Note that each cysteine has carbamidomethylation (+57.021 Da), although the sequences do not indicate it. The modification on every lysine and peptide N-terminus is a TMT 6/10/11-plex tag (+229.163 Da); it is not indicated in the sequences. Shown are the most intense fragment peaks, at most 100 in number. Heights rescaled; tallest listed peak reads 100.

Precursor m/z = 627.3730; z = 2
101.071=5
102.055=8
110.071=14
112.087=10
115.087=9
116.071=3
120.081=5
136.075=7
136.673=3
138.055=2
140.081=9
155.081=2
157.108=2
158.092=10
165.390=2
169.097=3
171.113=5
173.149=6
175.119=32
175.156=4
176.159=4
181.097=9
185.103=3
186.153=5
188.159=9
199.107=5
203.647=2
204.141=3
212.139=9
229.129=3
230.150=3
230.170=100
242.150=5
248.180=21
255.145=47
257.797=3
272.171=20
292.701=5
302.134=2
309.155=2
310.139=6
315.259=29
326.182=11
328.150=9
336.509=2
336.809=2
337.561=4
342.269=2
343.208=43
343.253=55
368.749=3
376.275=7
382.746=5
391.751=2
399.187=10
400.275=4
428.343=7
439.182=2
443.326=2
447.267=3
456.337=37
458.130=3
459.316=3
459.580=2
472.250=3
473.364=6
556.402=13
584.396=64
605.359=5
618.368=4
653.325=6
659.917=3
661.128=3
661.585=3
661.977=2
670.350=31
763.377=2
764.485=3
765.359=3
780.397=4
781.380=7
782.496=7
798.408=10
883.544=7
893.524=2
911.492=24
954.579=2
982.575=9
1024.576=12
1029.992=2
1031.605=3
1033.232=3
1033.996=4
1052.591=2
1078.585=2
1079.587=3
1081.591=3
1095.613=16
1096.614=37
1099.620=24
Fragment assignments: [(101.071, "immonium Q"), (102.055, "immonium E"), (112.087, "immonium R-NH3"), (157.108, "y1-H2O"), (158.092, "y1-NH3"), (169.097, "int. AP"), (171.113, "int. PT-CO"), (175.119, "y1"), (181.097, "int. PT-H2O"), (199.107, "int. PT"), (230.170, "tag ion"), (242.150, "int. LQ"), (255.145, "y2-NH3"), (272.171, "y2"), (302.134, "int. TEA"), (310.139, "int. PTE-H2O"), (315.259, "a1"), (326.182, "y3-NH3"), (328.150, "int. PTE"), (343.208, "y3"), (343.253, "b1"), (399.187, "int. PTEA"), (428.343, "a2"), (456.337, "b2"), (472.250, "y4"), (556.402, "a3"), (584.396, "b3"), (618.368, "parent-H2O^2+"), (653.325, "y6-NH3"), (670.350, "y6"), (764.485, "b5-H2O"), (780.397, "y7-H2O"), (781.380, "y7-NH3"), (782.496, "b5"), (798.408, "y7"), (893.524, "b6-H2O"), (911.492, "y8"), (954.579, "a7"), (982.575, "b7")]
Rank 1: LLQPTEAPR
Chance of being right: 0.99
Runners-up: nothing close
Calculated monoisotopic mass: 1252.7342 Da
Mass error: -2.2 ppm
Share of listed intensity explained: 67%
Precursor neutral mass: 1252.731 Da
Order taken from the database: P4-T5

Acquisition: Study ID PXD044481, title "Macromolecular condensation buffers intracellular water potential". This one is from Mus musculus. The sample: material: primary lung fibroblasts; tmt channels: control, hypoosmotic, hyperosmotic, low temperature, high temperature (duplicates) mixed in one run. The sample was digested using trypsin. Mass spectrometer Q Exactive, fragmentation HCD.